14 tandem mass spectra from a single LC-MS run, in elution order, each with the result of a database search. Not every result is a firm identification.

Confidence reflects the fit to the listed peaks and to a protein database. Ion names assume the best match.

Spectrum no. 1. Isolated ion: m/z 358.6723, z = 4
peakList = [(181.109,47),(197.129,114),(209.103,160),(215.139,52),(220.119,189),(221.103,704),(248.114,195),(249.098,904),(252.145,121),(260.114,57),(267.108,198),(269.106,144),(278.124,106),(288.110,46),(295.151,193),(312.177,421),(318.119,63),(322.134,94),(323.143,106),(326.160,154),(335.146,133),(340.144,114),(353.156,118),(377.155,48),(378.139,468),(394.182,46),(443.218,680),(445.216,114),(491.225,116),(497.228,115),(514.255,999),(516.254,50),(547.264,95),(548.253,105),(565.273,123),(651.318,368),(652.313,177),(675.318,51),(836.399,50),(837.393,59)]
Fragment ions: 514.255 = y4, 249.098 = HE-H2O internal, 443.218 = y3, 312.177 = y2, 651.318 = y5, 267.108 = HE internal, 295.151 = y2-NH3, 209.103 = HA internal, 326.160 = y5(2+), 269.106 = MH internal, 335.146 = b3-H2O, 353.156 = b3, 497.228 = y4-NH3, 340.144 = HAM internal, 323.143 = GQH internal, 836.399 = y7, 181.109 = HA-CO internal, 394.182 = GQHA internal
First choice: SQHELGQHAMHR at M+1 (high, 98%)
Cleavages seen: 6 of 11
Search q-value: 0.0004
Neutral mass: 1430.660 Da (M+1 peak)
Stretches of unproven order: S1-H3, E4-L5, G6-Q7, H11-R12

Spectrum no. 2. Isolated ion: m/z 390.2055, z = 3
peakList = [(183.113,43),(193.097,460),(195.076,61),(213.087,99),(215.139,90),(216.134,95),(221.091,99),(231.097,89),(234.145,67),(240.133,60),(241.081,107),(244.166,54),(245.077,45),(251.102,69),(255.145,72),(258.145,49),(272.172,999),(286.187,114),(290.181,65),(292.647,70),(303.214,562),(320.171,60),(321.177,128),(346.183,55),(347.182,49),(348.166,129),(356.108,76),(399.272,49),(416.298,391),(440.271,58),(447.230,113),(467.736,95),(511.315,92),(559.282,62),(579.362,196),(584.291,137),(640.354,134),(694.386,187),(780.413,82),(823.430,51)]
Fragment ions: 303.214 = y2, 416.298 = y3, 579.362 = y4, 694.386 = y5, 286.187 = y2-NH3, 467.736 = y7-H2O(2+), 216.134 = b2, 290.181 = y4(2+), 823.430 = y6, 399.272 = y3-NH3
First choice: SKEEDYIKR at M+1 (high, 99%)
Cleavages seen: 6 of 8
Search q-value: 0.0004
Neutral mass: 1167.595 Da (M+1 peak)
Stretches of unproven order: S1-K2, K8-R9

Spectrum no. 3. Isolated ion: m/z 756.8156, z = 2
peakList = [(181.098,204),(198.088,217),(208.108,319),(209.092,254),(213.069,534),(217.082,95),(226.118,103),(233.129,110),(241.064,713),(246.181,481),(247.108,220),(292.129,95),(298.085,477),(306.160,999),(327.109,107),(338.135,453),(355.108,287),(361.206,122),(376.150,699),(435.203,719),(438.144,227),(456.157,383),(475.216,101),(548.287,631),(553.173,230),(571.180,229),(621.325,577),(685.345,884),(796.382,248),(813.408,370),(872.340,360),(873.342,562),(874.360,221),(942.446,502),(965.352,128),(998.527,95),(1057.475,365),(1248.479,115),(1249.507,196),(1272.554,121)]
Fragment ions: 306.160 = y2, 685.345 = y5, 435.203 = y3, 241.064 = b2, 548.287 = y4, 213.069 = a2, 942.446 = y7, 298.085 = b3, 456.157 = b5, 813.408 = y6, 1057.475 = y8, 355.108 = b4, 796.382 = y6-NH3, 553.173 = b6-H2O, 571.180 = b6, 438.144 = b5-H2O, 965.352 = b9, 1272.554 = y11, 217.082 = TD internal
First choice: C[Pyro-carbamidomethyl]PGGTDEQHIEMR (medium, 75%) / something unlisted (very low, 25%)
Neutral mass: 1511.617 Da

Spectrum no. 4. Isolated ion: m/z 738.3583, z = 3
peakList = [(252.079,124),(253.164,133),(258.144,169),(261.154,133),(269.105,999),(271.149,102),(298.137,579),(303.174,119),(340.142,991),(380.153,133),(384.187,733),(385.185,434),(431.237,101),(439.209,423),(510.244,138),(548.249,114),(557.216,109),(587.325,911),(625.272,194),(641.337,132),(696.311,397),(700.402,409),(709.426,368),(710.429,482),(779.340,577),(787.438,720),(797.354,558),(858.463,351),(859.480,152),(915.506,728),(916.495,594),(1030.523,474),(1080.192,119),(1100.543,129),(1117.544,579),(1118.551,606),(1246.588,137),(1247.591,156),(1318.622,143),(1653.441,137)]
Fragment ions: 269.105 = b2, 340.142 = b3, 587.325 = y5, 915.506 = y9, 787.438 = y7, 1118.551 = y11 13C, 1117.544 = y11, 298.137 = PAE internal, 779.340 = b8-H2O, 797.354 = b8, 1030.523 = y10, 439.209 = b4, 700.402 = y6, 696.311 = b7, 858.463 = y8, 625.272 = b6, 258.144 = SLG internal, 1247.591 = y12 13C, 510.244 = b5, 1246.588 = y12, 1100.543 = y11-NH3, 303.174 = y2, 557.216 = PAESN[Deamidated]G internal, 431.237 = y3
First choice: MHAVADATPAESN[Deamidated]GASLGVQQR at M+2 (fairly high, 90%)
Cleavages seen: 17 of 21
Neutral mass: 2212.053 Da (M+2 peak)
Stretches of unproven order: M1-H2, P9-A10, G18-V19, Q21-R22

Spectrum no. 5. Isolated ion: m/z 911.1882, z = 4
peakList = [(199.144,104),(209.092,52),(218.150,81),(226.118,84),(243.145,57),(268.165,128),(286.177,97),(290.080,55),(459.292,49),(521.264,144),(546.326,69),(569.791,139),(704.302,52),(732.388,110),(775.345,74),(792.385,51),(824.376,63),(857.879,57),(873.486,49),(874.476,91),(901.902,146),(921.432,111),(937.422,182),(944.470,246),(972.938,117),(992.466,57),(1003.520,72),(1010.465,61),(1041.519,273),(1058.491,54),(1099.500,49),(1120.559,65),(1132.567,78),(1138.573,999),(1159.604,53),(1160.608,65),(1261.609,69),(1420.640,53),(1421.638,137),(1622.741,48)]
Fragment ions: 1138.573 = y11, 1041.519 = y10, 944.470 = y9, 937.422 = b19(2+), 901.902 = b18(2+), 521.264 = y10(2+), 569.791 = y11(2+), 268.165 = AVP internal, 972.938 = b20(2+), 732.388 = y7, 226.118 = b2-NH3, 218.150 = y2, 775.345 = b8, 243.145 = b2, 704.302 = b7
First choice: NKGESGMAPSDRAVEDSAAATSAAGAVPPPDANTVEAK at M+2 (fairly high, 90%)
Cleavages seen: 11 of 37
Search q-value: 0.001
Neutral mass: 3640.724 Da (M+2 peak)
Stretches of unproven order: N1-K2, G3-M7, P9-A18, T21-V27, P30-D31, A32-E36, A37-K38

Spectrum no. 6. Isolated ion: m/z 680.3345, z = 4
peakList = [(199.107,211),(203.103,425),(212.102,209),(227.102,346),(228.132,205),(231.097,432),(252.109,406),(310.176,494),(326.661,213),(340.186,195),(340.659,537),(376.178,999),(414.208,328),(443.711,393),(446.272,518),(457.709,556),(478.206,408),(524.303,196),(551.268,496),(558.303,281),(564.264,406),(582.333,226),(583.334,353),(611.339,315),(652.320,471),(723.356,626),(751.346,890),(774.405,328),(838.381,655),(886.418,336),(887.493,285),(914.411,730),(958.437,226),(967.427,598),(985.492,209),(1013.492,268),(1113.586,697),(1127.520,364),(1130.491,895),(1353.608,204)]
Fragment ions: 376.178 = b7(2+), 751.346 = b7, 914.411 = b8, 1113.586 = y9, 723.356 = a7, 457.709 = b8(2+), 340.659 = b6(2+), 551.268 = b5, 310.176 = y2, 478.206 = NPEH internal, 252.109 = HN internal, 564.264 = b10(2+), 1127.520 = b10, 227.102 = PE internal, 886.418 = a8, 414.208 = b4, 774.405 = y6, 611.339 = y5, 887.493 = y7, 199.107 = PE-CO internal, 212.102 = NP internal, 1353.608 = b12, 524.303 = y4, 340.186 = PEL internal
First choice: DAARHEAYVNPEHNPELYSTLYK at M+1 (fairly high, 95%)
Cleavages seen: 13 of 22
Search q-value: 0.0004
Neutral mass: 2717.309 Da (M+1 peak)
Stretches of unproven order: D1-R4, V9-N10, P11-E12, H13-N14, P15-E16, T20-L21, Y22-K23

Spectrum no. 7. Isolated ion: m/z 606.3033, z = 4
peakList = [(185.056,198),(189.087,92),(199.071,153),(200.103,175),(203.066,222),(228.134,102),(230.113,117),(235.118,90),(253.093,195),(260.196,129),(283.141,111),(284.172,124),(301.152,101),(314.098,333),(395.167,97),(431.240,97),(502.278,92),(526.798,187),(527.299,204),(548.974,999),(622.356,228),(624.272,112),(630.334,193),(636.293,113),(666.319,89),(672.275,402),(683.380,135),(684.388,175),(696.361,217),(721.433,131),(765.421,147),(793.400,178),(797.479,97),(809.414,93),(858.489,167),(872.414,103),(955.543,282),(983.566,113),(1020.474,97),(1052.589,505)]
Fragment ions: 1052.589 = y9, 314.098 = b3-H2O, 955.543 = y8, 622.356 = y5, 203.066 = b2, 527.299 = y9(2+) 13C, 185.056 = b2-H2O, 630.334 = PPHVAQ internal, 526.798 = y9(2+), 858.489 = y7, 721.433 = y6, 260.196 = y2, 283.141 = AQT-H2O internal, 301.152 = AQT internal, 395.167 = HDAA internal, 431.240 = PPHV internal, 502.278 = PPHVA internal
First choice: DSEAQTLHDAATQPPHVAQYLK at M+2 (fairly high, 90%)
Cleavages seen: 7 of 21
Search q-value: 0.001
Neutral mass: 2421.184 Da (M+2 peak)
Stretches of unproven order: D1-S2, E3-Q13, A18-Y20, L21-K22

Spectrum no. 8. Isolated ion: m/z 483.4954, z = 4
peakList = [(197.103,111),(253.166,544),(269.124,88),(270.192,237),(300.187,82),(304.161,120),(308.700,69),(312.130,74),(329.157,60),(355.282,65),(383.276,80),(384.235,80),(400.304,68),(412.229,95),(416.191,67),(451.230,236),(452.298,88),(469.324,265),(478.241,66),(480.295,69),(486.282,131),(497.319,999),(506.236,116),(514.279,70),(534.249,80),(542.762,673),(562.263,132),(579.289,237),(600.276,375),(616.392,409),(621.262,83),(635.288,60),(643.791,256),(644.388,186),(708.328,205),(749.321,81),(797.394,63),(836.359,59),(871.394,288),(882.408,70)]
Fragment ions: 497.319 = b4, 542.762 = y8(2+), 253.166 = b2-NH3, 616.392 = a5, 600.276 = y9(2+), 871.394 = y6, 469.324 = a4, 643.791 = y10(2+), 579.289 = y4, 270.192 = b2, 451.230 = y3, 708.328 = y5, 644.388 = b5, 562.263 = y4-NH3, 304.161 = y2, 506.236 = GRYE internal, 534.249 = y8-NH3(2+), 384.235 = RLN internal, 383.276 = b3, 480.295 = b4-NH3, 416.191 = SDGR internal, 355.282 = a3, 329.157 = DGR internal
First choice: IRLNFSDGRYEQFER at M+1 (high, 99%)
Cleavages seen: 11 of 14
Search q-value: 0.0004
Neutral mass: 1929.952 Da (M+1 peak)
Stretches of unproven order: I1-R2, G8-R9, E14-R15

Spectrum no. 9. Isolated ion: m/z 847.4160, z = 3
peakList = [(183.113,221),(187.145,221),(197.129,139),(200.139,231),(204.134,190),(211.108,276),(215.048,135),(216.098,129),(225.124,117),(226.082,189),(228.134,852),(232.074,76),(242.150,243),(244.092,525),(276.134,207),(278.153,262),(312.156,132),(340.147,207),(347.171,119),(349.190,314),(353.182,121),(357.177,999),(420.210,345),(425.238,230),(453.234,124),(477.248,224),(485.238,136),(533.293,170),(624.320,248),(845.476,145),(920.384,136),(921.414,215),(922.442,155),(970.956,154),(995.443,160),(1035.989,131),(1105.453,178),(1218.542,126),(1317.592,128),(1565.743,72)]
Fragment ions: 357.177 = b3, 228.134 = b2, 244.092 = NE internal, 349.190 = y3, 211.108 = b2-NH3, 278.153 = y2, 624.320 = y5, 242.150 = LQ internal, 200.139 = a2, 477.248 = y4, 340.147 = b3-NH3, 276.134 = FQ internal, 226.082 = NE-H2O internal, 970.956 = y18(2+), 485.238 = NELQ internal, 216.098 = NE-CO internal, 453.234 = b4-NH3, 347.171 = FQA internal
First choice: INELQVSGSSESRNDNALFQAMK at M+2 (fairly high, 90%)
Cleavages seen: 7 of 22
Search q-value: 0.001
Neutral mass: 2539.226 Da (M+2 peak)
Stretches of unproven order: I1-N2, L4-Q5, V6-L18, M22-K23

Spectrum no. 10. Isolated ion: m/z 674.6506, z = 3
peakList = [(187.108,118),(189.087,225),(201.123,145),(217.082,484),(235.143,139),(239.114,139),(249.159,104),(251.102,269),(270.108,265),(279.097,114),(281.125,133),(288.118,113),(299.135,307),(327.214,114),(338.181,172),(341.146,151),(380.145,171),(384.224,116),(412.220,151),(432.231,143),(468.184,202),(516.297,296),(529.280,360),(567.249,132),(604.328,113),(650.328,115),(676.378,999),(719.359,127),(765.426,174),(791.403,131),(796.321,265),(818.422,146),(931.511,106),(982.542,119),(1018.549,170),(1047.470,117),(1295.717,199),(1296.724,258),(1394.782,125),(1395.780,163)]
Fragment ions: 676.378 = y5, 796.321 = b7, 468.184 = b4, 338.181 = y2, 341.146 = b6(2+), 567.249 = b5, 791.403 = y6
First choice: HNTDVNDFSSIDPLQYR at M+1 (fairly high, 90%)
Cleavages seen: 7 of 16
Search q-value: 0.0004
Neutral mass: 2020.930 Da (M+1 peak)
Stretches of unproven order: H1-D4, F8-I11, P13-Q15, Y16-R17

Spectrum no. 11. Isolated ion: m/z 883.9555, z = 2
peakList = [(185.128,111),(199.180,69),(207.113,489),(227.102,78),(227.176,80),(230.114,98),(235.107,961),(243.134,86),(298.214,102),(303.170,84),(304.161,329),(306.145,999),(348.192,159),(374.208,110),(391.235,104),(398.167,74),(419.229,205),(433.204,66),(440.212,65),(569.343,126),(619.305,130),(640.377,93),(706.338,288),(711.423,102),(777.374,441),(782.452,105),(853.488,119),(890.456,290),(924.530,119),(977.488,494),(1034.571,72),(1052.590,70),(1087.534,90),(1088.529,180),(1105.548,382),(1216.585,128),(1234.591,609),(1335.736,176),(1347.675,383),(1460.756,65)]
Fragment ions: 306.145 = b3, 235.107 = b2, 1234.591 = y11, 977.488 = y9, 207.113 = a2, 777.374 = y7, 1347.675 = y12, 1105.548 = y10, 304.161 = y2, 890.456 = y8, 706.338 = y6, 419.229 = b4, 1088.529 = y10-NH3, 348.192 = YAL internal, 619.305 = y5, 1216.585 = y11-H2O, 185.128 = AL internal, 391.235 = a4, 298.214 = ALL internal, 1087.534 = y10-H2O, 243.134 = LE internal, 227.176 = LL internal, 199.180 = LL-CO internal, 433.204 = y3, 1460.756 = y13
First choice: AYALLEQSIASSVEER at M+1 (high, 99%)
Cleavages seen: 12 of 15
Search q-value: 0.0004
Neutral mass: 1765.896 Da (M+1 peak)
Stretches of unproven order: A1-Y2, S12-V13, E15-R16

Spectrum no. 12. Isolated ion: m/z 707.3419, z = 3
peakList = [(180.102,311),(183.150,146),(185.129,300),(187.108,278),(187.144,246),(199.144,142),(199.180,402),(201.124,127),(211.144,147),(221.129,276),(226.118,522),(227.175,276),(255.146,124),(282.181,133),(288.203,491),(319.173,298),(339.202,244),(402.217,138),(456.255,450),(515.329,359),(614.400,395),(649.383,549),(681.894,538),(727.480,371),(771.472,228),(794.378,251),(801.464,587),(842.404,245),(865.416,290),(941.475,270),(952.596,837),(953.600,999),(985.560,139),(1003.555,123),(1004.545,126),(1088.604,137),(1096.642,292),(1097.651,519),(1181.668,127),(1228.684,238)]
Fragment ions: 319.173 = y3, 865.416 = y8, 221.129 = a2, 794.378 = y7
First choice: TFAGGAEVGYSTLAFNVDGSR at M+1 (low, 60%) / something unlisted (low, 40%)
Neutral mass: 2119.004 Da (M+1 peak)

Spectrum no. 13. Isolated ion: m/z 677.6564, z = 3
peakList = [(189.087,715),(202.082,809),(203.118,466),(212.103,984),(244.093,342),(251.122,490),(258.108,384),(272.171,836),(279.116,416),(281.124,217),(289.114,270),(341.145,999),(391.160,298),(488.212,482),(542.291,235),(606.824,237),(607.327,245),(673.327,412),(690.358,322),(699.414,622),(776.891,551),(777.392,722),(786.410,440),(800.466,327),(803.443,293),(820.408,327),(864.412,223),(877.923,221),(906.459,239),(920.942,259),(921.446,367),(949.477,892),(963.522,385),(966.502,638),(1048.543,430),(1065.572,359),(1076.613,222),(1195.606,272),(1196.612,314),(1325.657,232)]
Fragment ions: 341.145 = PNE internal, 212.103 = PN internal, 949.477 = y7-NH3, 272.171 = y2, 777.392 = y12(2+) 13C, 189.087 = b2, 966.502 = y7, 776.891 = y12(2+), 488.212 = PNEF internal, 786.410 = y6-NH3, 1048.543 = y8-NH3, 673.327 = y5-NH3, 258.108 = b3-H2O, 921.446 = y15(2+), 1065.572 = y8, 244.093 = NE internal, 820.408 = y13(2+), 690.358 = y5, 1196.612 = y9-NH3 13C, 391.160 = NEF internal, 803.443 = y6, 1195.606 = y9-NH3, 607.327 = y9(2+) 13C, 606.824 = y9(2+), 542.291 = y4-NH3, 877.923 = y14(2+)
First choice: STSN[Deamidated]SPNEFVYLMMRPR at M+1 (fairly high, 90%)
Cleavages seen: 10 of 16
Neutral mass: 2029.947 Da (M+1 peak)
Stretches of unproven order: S1-T2, P6-E8, M13-R15, P16-R17

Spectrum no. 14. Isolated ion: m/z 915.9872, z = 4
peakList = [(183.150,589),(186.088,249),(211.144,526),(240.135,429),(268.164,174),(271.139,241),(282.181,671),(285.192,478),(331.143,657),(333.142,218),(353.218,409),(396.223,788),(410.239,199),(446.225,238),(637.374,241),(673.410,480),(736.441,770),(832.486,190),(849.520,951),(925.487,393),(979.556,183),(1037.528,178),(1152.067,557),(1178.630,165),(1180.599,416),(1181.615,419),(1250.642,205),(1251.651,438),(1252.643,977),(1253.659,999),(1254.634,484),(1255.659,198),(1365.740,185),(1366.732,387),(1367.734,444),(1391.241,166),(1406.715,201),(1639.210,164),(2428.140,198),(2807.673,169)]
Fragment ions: 1253.659 = y12-NH3, 849.520 = b9, 736.441 = b8, 282.181 = b3, 331.143 = GC[Carbamidomethyl]I internal, 1152.067 = y21(2+), 673.410 = y6, 353.218 = b4, 925.487 = y9-NH3, 271.139 = GNV internal, 1406.715 = y26(2+), 832.486 = b9-NH3, 268.164 = PLG internal
First choice: APLAIGNVLPLGQ[Deamidated]ITEGC[Carbamidomethyl]IVC[Carbamidomethyl]NVEAKPGDRGTLAR (very low, 30%) / APLAIGNVLPLGQITEGC[Carbamidomethyl]IVC[Carbamidomethyl]N[Deamidated]VEAKPGDRGTLAR (very low, 20%) / APLAIGNVLPLGQITEGC[Carbamidomethyl]IVC[Carbamidomethyl]NVEAKPGDRGTLAR at M+1 (very low, 10%) / something unlisted (low, 40%)
Either deamidation, or the instrument picked a heavier isotope.
Neutral mass: 3659.920 Da

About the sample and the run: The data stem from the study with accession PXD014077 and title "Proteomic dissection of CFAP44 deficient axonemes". Organism: Leishmania mexicana MHOM/GT/2001/U1103. Promastigotes extracted with 1% octylglucoside, then 1M NaCl; flagellar skeletons purified by sucrose gradient centrifugation; FASP tryptic digestion; LC-MS/MS on Q Exactive; label-free quantitation (SINQ). The sample: strain: MHOM/GT/2001/U1103 Cas9 T7; material: flagellar skeletons (axonemes) of promastigotes; genotype: parental (Cas9 T7); extract: detergent- and salt-insoluble flagellar skeleton fraction. Digestion enzyme: trypsin. MS2 spectra: HCD, acquired on Q Exactive.